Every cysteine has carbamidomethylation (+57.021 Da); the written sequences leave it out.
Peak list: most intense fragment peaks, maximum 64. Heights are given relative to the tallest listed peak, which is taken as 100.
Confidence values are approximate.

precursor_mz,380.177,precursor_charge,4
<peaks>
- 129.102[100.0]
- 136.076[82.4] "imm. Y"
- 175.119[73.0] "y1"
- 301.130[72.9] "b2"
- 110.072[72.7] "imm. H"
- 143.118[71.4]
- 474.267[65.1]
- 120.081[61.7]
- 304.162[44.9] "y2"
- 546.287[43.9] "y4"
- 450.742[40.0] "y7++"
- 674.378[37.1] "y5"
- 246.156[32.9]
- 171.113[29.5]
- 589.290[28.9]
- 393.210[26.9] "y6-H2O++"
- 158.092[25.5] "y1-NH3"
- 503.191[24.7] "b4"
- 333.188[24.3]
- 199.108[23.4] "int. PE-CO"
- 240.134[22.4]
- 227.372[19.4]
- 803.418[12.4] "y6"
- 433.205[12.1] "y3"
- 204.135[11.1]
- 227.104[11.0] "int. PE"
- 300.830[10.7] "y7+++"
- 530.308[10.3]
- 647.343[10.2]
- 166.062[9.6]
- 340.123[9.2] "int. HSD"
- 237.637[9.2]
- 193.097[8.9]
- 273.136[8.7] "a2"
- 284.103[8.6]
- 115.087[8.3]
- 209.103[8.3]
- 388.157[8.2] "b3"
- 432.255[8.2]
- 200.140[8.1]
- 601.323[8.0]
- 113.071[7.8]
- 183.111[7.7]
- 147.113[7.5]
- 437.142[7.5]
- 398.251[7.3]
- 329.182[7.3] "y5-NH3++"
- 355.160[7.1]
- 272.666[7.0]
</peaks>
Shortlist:
1. YHSDDPEKLEER, secure, 99%
Formula: C64H96N18O25
Share of listed intensity explained: 51%
Cleavages seen: 10 of 11
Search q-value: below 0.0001
From protein: SPFH/band 7 domain protein (MXAN_6542, Q1CY59)
Taxon: Myxococcus xanthus
Observed mass: 1516.679 Da

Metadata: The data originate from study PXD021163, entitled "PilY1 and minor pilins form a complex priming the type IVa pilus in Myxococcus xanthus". The sample derives from Myxococcus xanthus DK 1622. Digest: trypsin. Which instrument? Q Exactive.